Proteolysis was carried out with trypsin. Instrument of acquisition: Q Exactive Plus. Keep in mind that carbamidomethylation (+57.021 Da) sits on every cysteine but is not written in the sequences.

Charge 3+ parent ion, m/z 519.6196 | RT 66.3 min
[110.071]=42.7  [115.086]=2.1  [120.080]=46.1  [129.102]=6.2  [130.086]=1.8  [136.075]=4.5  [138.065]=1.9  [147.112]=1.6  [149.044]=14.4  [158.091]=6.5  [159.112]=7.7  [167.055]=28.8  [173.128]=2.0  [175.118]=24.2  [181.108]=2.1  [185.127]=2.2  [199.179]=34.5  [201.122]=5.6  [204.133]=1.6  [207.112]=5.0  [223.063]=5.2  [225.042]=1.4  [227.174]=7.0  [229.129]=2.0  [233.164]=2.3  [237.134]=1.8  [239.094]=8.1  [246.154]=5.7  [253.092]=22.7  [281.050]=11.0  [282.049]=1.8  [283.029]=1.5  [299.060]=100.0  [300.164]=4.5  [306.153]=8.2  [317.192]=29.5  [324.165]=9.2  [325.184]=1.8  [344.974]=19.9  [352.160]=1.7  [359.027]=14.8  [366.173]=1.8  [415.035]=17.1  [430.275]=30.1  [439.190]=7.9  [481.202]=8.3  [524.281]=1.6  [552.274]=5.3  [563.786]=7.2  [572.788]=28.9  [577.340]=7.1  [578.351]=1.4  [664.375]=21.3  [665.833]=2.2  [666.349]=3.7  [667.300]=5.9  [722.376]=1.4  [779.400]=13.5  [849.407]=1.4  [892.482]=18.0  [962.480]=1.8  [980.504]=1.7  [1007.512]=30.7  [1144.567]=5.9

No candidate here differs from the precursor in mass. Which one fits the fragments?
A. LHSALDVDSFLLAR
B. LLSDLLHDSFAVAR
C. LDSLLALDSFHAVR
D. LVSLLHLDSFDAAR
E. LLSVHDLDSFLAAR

The peptide is LLSVHDLDSFLAAR (E). Ion types: b and y; matched: 3 for A, 5 for B, 2 for C, 6 for D and 15 for E.

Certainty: 99%
Explained peaks: 110.071 imm(H) | 120.080 imm(F) | 158.091 y1-NH3 | 173.128 internal-LS-CO | 175.118 y1 | 185.127 internal-LA | 199.179 a2 | 201.122 internal-LS | 227.174 b2 | 229.129 y2-NH3 | 237.134 internal-VH | 246.154 y2 | 253.092 internal-HD | 300.164 y3-NH3 | 306.153 internal-SVH-H2O | 317.192 y3 | 324.165 internal-SVH | 352.160 internal-VHD | 366.173 internal-HDL | 430.275 y4 | 439.190 internal-SVHD | 481.202 internal-HDLD | 563.786 y10-H2O 2+ | 572.788 y10 2+ | 577.340 y5 | 664.375 y6 | 665.833 y12 2+ | 722.376 y13 2+ | 779.400 y7 | 892.482 y8 | 962.480 b9-H2O | 980.504 b9 | 1007.512 y9 | 1144.567 y10